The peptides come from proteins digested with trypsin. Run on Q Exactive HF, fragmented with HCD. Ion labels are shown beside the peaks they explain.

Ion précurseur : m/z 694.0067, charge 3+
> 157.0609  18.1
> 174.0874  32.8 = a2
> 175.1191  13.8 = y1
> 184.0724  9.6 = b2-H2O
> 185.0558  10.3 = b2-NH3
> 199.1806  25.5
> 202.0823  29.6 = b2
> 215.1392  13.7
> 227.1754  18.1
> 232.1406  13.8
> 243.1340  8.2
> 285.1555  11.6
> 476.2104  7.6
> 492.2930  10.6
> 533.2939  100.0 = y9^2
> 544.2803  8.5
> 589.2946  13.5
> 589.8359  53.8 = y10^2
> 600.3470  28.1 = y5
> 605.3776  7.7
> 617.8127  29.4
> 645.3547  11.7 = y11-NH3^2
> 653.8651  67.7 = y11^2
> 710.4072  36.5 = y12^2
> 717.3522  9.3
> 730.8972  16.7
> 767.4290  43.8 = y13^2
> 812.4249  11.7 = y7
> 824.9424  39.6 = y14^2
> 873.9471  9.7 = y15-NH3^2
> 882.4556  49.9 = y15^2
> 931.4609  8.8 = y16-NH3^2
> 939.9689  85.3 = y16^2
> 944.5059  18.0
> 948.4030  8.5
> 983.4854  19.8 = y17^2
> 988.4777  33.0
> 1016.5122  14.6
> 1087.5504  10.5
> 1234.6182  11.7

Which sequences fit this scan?
NSDDDNLQIPRPDTVPQR, probability 0.99

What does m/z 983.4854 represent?
The peak at m/z 983.4854 belongs to y17^2, i.e. the last 17 residues (SDDDNLQIPRPDTVPQR), charge 2+.

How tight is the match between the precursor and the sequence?
The deviation from the calculated m/z of 694.0066 is +0.1 ppm.

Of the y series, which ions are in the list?
y1, y5, y7, y9, y10, y11, y12, y13, y14, y15, y16 and y17.

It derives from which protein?
mRNA stability protein (ensa-1, Q9XU56), residues 125 to 142.